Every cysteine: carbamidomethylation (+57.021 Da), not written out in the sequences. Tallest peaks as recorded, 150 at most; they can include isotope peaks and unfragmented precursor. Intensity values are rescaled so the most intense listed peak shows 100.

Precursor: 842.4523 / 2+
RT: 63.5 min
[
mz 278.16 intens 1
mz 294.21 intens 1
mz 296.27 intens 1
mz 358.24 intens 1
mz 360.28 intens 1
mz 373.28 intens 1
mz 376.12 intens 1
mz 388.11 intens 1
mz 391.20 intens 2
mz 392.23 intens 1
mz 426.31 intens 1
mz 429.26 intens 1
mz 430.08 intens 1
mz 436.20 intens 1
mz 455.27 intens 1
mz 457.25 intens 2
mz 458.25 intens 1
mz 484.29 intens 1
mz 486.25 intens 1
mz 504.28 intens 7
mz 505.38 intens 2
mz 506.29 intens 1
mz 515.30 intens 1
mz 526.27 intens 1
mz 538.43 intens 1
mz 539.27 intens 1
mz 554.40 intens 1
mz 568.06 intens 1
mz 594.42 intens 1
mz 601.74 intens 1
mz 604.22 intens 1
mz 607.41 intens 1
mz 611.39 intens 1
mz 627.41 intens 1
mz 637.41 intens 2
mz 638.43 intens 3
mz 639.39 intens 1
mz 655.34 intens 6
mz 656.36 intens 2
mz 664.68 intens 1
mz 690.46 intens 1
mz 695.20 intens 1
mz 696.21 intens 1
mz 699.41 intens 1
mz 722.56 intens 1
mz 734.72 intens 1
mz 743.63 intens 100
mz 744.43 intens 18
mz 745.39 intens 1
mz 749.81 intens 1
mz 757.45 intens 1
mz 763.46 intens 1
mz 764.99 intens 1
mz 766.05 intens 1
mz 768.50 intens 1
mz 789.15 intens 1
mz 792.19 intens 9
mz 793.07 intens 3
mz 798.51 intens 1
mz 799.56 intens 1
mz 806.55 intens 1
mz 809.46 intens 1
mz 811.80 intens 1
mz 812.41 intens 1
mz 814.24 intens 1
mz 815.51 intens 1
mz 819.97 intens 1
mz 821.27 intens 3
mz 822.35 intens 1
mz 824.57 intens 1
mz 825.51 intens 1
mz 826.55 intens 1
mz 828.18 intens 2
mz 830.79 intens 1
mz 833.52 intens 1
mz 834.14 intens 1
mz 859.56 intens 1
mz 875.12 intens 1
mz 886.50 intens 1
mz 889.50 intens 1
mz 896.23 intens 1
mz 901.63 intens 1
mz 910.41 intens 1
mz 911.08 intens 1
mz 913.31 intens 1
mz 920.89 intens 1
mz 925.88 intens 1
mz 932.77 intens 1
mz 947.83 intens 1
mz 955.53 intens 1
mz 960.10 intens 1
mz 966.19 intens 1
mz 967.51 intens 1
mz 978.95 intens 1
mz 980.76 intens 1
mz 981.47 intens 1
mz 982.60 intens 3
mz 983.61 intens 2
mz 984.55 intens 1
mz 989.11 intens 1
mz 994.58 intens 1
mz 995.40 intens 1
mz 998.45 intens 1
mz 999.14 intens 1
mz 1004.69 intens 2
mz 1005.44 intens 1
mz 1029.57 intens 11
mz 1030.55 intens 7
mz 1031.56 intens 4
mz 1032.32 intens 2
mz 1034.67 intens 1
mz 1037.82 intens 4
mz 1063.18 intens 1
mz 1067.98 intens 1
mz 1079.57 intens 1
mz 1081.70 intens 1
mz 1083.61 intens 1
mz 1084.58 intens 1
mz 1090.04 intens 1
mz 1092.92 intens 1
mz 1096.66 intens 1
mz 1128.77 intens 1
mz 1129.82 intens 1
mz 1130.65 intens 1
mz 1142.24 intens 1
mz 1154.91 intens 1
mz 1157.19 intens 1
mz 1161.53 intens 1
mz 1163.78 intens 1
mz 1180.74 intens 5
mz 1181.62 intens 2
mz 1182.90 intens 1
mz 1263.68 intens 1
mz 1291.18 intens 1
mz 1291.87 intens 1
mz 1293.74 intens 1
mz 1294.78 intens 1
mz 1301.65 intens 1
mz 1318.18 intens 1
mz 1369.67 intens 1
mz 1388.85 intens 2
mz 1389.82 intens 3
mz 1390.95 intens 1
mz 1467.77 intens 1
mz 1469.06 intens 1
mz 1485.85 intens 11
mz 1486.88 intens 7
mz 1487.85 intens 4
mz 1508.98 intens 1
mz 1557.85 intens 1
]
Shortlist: {"TPPPYVPLEADLPFK": "very strong"}
Modifications: none
Calculated monoisotopic mass: 1682.8920 Da
Precursor mass error: -1.1 ppm
Cleavages seen: 5 of 14
Precursor neutral mass: 1682.890 Da
Stretches of unproven order: P4-V6, P7-D11, L12-K15
Fragment annotation: y4 (504.28); y4 13C (505.38); b6-18 (637.41); b6 (655.34); b6 13C (656.36); y13^2 (743.63); y14^2 (792.19); y9 (1029.57); y9 13C (1030.55); b11 (1180.74); b11 13C (1181.62); y12 (1388.85); y12 13C (1389.82); y13 (1485.85); y13 13C (1486.88)

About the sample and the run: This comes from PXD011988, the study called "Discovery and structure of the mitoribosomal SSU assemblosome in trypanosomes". Sample species: Trypanosoma brucei brucei TREU927. Recorded for this sample: strain: TREU927; material: affinity-purified mitoribosomal small subunit assembly intermediate. Enzymatic digestion was performed using trypsin. Measurements were performed with LTQ Orbitrap Elite as the instrument. Fragment tolerance: 0.5 m/z.